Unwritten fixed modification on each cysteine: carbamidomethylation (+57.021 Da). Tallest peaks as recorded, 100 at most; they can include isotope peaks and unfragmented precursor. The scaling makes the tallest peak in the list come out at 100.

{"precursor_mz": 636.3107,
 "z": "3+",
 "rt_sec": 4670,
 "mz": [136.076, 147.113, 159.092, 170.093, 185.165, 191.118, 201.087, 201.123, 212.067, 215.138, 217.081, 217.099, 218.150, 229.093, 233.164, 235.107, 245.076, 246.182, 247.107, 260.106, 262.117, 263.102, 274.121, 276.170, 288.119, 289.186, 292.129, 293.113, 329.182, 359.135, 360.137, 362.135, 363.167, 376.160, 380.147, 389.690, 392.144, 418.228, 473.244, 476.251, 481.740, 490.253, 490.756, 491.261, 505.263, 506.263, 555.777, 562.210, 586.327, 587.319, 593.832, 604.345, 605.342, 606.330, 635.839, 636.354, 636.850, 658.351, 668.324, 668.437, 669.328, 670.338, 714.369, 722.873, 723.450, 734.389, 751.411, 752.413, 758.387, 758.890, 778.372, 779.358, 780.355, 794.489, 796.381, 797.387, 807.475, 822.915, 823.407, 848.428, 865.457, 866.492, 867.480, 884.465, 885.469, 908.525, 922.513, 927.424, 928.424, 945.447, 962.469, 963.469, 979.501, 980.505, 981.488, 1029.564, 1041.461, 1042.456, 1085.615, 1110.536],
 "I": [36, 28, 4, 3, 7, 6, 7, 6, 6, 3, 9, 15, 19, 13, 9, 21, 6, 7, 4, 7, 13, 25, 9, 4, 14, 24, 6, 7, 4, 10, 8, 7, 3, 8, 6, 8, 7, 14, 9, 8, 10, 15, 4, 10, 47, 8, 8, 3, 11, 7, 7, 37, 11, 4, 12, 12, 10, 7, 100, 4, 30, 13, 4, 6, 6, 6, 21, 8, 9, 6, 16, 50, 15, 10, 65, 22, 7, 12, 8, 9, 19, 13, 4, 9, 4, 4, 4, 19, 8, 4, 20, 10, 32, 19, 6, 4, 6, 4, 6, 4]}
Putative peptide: FDEAEETYQAHLAGVVK (confidence 0.99)
PTMs: none | Elemental formula: C85H127N21O29 | Monoisotopic mass: 1905.9109 Da | Cleavages seen: 10 of 16 | Protein match: Elongation factor 1-delta (NEMVEDRAFT_v1g219557, A7SYL3) | Protein positions: 12-28 | Protein's organism: Nematostella vectensis
Identified fragments: 136.08 = imm Y | 147.11 = y1 | 235.11 = a2 | 246.18 = y2 | 263.10 = b2 | 392.14 = b3 | 593.83 = y11²⁺ | 658.35 = y12²⁺ | 714.37 = y13-NH3²⁺ | 722.87 = y13²⁺ | 723.45 = y7 | 758.39 = y14²⁺ | 758.89 = y14²⁺ M+1 | 794.49 = y8 | 822.92 = y15²⁺ | 1085.62 = y10
Apparently also in the isolation window: KFNTLFNNMQYSEAAK/3 at m/z 635.98, with 218.15 = y2 | 276.17 = b2 | 289.19 = y3 | 418.23 = y4 | 491.26 = b4 | 505.26 = y5 | 604.35 = b5 | 668.32 = y6 | 751.41 = b6 | 796.38 = y7 | 865.46 = b7 | 927.42 = y8 | 979.50 = b8 | 1041.46 = y9 | 1110.54 = b9

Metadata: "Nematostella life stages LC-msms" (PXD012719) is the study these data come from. The sample derives from Nematostella vectensis. Digested with trypsin. Acquisition: HCD on Q Exactive.